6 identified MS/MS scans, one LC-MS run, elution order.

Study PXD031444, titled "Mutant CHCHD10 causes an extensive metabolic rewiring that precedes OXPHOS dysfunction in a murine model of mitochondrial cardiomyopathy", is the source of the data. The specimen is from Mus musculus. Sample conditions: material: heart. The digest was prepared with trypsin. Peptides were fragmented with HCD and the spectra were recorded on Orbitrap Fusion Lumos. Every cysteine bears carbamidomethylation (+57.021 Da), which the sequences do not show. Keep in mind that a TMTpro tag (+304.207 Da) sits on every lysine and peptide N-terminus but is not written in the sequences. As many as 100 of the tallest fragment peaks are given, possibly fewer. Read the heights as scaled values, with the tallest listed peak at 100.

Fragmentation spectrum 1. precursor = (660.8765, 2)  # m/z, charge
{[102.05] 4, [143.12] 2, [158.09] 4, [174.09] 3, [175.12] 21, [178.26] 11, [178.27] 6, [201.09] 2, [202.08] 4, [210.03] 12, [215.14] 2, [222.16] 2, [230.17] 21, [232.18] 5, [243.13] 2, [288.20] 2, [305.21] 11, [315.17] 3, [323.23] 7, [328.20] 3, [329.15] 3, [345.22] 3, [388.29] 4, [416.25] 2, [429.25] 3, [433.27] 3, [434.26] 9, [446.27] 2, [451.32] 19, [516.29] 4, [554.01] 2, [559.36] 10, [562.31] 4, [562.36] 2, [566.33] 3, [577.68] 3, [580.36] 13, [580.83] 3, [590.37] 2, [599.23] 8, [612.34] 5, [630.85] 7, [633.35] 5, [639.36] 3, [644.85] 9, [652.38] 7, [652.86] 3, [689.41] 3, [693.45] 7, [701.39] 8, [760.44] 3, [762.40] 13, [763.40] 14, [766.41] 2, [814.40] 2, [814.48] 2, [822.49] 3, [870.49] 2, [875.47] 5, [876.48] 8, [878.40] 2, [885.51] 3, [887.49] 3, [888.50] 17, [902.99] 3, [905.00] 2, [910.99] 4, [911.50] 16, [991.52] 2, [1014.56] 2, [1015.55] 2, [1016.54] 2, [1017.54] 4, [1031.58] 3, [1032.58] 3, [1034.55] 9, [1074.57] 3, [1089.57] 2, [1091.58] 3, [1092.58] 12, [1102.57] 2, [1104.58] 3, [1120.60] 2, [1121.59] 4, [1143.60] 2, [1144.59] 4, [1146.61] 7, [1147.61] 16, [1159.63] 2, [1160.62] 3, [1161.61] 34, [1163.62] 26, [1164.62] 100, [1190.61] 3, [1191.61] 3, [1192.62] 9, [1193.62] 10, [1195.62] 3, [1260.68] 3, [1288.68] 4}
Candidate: EQAELTGLR
Match confidence: probable
Close rivals: -
Calculated mass: 1319.7370 Da
Error: +1.1 ppm
Matched intensity: 15%
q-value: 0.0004
Source protein: Serine/threonine-protein phosphatase PGAM5, mitochondrial (Pgam5, Q8BX10)
Order not shown by the fragments: none
Ion assignments: imm(E) 102.05 | y1-17 158.09 | y1 175.12 | y2 288.20 | whole tag 305.21 | y3-17 328.20 | y3 345.22 | y4-17 429.25 | b1 434.26 | y4 446.27 | y5 559.36 | b2 562.31 | b3 633.35 | b4 762.40 | b5 875.47 | y8 887.49

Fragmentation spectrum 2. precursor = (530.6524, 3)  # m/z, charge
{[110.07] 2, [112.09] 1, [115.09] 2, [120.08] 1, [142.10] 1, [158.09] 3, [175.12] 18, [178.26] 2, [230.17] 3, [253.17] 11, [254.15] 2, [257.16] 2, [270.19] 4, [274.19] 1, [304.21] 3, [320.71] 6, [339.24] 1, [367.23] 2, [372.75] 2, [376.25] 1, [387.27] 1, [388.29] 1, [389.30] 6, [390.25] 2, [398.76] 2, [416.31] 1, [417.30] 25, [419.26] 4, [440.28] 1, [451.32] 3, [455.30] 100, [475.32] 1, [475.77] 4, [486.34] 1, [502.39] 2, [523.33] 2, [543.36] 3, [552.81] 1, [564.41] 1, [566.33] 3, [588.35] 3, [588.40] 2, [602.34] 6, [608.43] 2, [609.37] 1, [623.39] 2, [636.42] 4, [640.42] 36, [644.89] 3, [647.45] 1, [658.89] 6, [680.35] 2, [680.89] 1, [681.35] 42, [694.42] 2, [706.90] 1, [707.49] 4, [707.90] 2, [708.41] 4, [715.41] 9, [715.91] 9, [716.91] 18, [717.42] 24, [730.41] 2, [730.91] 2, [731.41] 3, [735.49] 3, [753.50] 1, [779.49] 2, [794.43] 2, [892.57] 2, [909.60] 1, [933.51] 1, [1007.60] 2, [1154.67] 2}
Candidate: NFDLRPGVIVR
Match confidence: confident
Close rivals: -
Calculated mass: 1588.9374 Da
Error: -1.3 ppm
Matched intensity: 61%
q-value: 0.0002
Order not shown by the fragments: none
Ion assignments: imm(R-17) 112.09 | imm(F) 120.08 | y1-17 158.09 | y1 175.12 | internal-PGV 254.15 | y2-17 257.16 | internal-LR 270.19 | y2 274.19 | y6^2 320.71 | internal-PGVI 367.23 | y3 387.27 | y7-17^2 390.25 | y7^2 398.76 | b1 419.26 | y8^2 455.30 | b5^2 475.77 | y4 486.34 | y5 543.36 | b7^2 552.81 | b2 566.33 | b8^2 602.34 | y6-17 623.39 | y6 640.42 | b9^2 658.89 | b3 681.35 | y7-17 779.49 | b4 794.43 | y8-17 892.57 | y8 909.60 | b5-17 933.51 | y9-17 1007.60 | y10-17 1154.67

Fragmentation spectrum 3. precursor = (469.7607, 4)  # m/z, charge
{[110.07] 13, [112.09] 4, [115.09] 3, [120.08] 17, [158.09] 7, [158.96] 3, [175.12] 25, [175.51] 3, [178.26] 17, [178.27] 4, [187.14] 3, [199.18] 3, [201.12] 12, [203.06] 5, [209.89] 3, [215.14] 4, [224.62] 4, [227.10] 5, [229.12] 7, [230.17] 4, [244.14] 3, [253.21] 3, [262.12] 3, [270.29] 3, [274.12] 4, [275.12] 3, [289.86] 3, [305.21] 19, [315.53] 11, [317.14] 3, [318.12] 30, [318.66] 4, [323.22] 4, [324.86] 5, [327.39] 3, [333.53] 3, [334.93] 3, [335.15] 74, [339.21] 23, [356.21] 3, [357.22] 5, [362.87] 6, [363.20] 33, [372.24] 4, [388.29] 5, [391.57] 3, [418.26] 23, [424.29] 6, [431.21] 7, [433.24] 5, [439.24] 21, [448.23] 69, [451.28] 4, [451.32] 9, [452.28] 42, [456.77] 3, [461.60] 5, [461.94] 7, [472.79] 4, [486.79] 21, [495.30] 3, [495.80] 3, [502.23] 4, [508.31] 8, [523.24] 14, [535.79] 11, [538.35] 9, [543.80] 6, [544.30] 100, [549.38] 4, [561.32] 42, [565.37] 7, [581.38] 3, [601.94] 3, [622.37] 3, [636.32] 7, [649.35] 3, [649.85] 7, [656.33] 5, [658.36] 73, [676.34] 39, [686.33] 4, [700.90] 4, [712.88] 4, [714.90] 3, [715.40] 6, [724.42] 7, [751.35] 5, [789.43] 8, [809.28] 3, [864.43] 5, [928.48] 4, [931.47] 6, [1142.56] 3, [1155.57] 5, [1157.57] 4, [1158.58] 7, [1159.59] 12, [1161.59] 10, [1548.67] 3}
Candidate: FLNRHDLDLICR
Match confidence: confident
Close rivals: -
Calculated mass: 1875.0110 Da
Error: +1.4 ppm
Matched intensity: 71%
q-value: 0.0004
Source protein: Serine/threonine-protein phosphatase PP1-beta catalytic subunit (Ppp1cb, P62141)
Order not shown by the fragments: N3-R4
Ion assignments: imm(H) 110.07 | imm(R-17) 112.09 | imm(F) 120.08 | y1-17 158.09 | y1 175.12 | internal-DL-28 201.12 | y3^2 224.62 | internal-DL 229.12 | internal-IC 274.12 | whole tag 305.21 | y2-18 317.14 | y2-17 318.12 | b5^3 324.86 | y2 335.15 | b6^3 363.20 | b4^2 418.26 | a1 424.29 | y3-17 431.21 | b8^3 439.24 | y3 448.23 | b1 452.28 | b5^2 486.79 | internal-DLIC 502.23 | internal-NRHD 523.24 | b6-17^2 535.79 | b6^2 544.30 | y4 561.32 | b2 565.37 | b8-18^2 649.35 | b8-17^2 649.85 | y10^2 656.33 | b8^2 658.36 | y5 676.34 | y11^2 712.88 | b9^2 714.90 | y6 789.43

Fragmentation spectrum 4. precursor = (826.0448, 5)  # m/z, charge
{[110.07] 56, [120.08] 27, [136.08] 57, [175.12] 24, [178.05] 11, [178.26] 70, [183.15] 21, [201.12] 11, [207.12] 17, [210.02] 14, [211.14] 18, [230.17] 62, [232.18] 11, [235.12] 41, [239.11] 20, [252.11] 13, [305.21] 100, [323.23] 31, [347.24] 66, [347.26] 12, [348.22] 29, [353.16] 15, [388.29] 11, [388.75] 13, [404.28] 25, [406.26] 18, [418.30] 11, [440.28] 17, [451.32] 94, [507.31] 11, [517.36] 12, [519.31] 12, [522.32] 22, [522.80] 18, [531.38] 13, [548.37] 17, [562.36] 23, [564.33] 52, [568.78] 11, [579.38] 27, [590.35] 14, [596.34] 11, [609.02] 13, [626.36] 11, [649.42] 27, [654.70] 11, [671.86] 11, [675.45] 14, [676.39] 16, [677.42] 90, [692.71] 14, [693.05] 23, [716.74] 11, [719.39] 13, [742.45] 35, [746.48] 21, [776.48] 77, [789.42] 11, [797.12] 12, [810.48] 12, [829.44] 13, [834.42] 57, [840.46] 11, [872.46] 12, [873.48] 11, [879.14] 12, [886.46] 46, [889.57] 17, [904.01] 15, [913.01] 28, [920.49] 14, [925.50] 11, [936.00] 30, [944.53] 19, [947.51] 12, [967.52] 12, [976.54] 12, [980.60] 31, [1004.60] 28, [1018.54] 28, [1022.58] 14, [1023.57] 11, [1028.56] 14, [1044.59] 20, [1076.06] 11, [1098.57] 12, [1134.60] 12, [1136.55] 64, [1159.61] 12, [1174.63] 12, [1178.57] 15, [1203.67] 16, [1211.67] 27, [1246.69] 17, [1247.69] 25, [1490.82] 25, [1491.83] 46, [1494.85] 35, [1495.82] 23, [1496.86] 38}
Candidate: TTGIVLDSGDGVTHNVPIYEGYALPHAIMRLDLAGR
Match confidence: probable
Close rivals: -
Calculated mass: 4125.1642 Da
Error: +5.7 ppm
Matched intensity: 29%
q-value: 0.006
Order not shown by the fragments: S8-H14, P17-A27, I28-G35
Ion assignments: imm(H) 110.07 | imm(Y) 136.08 | y1 175.12 | whole tag 305.21 | internal-THN 353.16 | b1 406.26 | b2 507.31 | y9^2 522.80 | b3 564.33 | y6-18 626.36 | a4 649.42 | b4 677.42 | b5 776.48 | b14^2 829.44 | y15-17^2 840.46 | b15^2 886.46 | b6 889.57 | b16^2 936.00 | b7 1004.60 | y9 1044.59

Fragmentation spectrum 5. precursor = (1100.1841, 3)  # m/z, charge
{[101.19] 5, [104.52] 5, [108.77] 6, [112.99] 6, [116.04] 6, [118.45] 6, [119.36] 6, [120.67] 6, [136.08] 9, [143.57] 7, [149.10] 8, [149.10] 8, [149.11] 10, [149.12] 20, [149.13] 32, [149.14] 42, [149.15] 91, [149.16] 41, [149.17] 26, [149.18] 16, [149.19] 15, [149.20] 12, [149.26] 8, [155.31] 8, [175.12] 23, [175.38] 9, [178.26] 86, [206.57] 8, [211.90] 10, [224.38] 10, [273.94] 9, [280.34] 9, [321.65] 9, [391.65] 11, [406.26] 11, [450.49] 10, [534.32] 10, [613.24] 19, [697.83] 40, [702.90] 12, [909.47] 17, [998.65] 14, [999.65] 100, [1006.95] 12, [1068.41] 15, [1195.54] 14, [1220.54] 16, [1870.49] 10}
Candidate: TQPYDVYDQVEFDVPIGSRGDCYDR
Match confidence: probable
Close rivals: -
Calculated mass: 3297.5209 Da
Error: +2.9 ppm
Matched intensity: 19%
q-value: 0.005
Source protein: NADH dehydrogenase [ubiquinone] iron-sulfur protein 2, mitochondrial (Ndufs2, Q91WD5)
Order not shown by the fragments: P3-D5, V6-D8, Q9-D13, V14-D21, C22-D24
Ion assignments: imm(Y) 136.08 | y1 175.12 | b1 406.26 | b2 534.32 | y4 613.24 | y12^2 697.83 | b5 909.47 | y17^2 1006.95 | y9-17 1068.41 | y20^2 1195.54

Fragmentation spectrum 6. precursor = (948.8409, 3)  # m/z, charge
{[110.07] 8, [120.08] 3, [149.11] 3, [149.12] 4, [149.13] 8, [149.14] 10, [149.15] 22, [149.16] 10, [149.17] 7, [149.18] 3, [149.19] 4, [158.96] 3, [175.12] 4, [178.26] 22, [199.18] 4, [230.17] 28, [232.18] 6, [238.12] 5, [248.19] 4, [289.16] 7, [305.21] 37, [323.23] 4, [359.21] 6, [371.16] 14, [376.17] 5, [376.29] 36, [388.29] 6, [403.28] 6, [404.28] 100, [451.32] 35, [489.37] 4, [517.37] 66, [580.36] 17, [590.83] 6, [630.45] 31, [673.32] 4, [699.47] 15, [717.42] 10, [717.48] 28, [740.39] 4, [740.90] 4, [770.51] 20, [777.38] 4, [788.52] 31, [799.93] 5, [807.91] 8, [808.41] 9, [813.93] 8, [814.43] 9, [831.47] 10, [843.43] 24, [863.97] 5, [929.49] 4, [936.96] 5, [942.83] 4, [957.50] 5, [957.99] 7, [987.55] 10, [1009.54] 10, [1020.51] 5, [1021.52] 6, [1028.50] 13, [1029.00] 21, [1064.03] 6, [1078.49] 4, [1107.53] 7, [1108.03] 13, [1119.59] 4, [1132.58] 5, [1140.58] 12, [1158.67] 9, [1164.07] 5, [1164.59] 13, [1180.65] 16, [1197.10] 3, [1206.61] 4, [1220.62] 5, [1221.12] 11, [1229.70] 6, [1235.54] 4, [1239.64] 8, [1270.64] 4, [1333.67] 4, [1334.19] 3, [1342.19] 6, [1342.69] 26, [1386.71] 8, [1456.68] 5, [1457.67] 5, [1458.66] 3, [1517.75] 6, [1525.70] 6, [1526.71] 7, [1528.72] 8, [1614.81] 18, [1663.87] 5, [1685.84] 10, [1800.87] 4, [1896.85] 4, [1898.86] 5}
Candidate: VIISAPSADAPM[Oxidation]FVM[Oxidation]GVNQEK
Match confidence: confident
Close rivals: -
Calculated mass: 2843.5058 Da
Error: -1.7 ppm
Matched intensity: 49%
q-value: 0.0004
Source protein: glyceraldehyde-3-phosphate dehydrogenase (phosphorylating) (Gm6498, Q8BJ40)
Order not shown by the fragments: P6-S7, A8-D9, P11-Q19
Ion assignments: imm(F) 120.08 | whole tag 305.21 | internal-PSAD 371.16 | a1 376.29 | b1 404.28 | y1 451.32 | a2 489.37 | b2 517.37 | y2 580.36 | b3 630.45 | b4-18 699.47 | b4 717.48 | b5-18 770.51 | b5 788.52 | y11^2 808.41 | y14^2 936.96 | prec-18^3 942.83 | y16^2 1029.00 | y18^2 1108.03 | y19-64^2 1132.58 | b9 1158.67 | y19^2 1164.59 | y20^2 1221.12 | b10 1229.70